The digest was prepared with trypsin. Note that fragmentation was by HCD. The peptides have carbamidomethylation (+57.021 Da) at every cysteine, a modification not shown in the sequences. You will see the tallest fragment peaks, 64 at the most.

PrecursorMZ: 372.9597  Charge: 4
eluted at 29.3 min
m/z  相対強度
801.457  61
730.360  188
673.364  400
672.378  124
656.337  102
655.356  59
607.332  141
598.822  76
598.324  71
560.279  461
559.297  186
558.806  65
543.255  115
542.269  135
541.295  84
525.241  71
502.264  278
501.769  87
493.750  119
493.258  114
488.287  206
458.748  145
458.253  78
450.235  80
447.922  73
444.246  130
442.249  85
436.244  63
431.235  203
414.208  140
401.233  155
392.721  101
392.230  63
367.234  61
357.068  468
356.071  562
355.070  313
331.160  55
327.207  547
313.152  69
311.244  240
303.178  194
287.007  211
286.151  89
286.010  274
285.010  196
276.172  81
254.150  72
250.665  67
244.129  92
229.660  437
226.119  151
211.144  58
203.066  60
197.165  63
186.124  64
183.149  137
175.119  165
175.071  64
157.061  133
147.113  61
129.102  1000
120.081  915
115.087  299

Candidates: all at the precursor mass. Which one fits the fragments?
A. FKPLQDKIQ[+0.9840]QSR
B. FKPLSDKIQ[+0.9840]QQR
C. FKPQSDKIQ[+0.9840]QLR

FKPLSDKIQ[+0.9840]QQR, choice B.

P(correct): 95%
Assigned peaks:
y1	175.12
y2	303.18
y3	431.24
y4	560.28
y5	673.36
y6	801.46
y6++	401.23
y7++	458.75
y8++	502.26
y9++	558.81
y10++	607.33
y11+++	447.92
b2	276.17
y2-NH3	286.15
y3-NH3	414.21
y4-H2O	542.27
y4-NH3	543.26
y5-NH3	656.34
y6-NH3++	392.72
y7-NH3++	450.24
y8-H2O++	493.26
y8-NH3++	493.75
y10-H2O++	598.32
y10-NH3++	598.82
internal SDK-H2O	313.15
internal SDK	331.16
internal LSDK	444.25
immonium F	120.08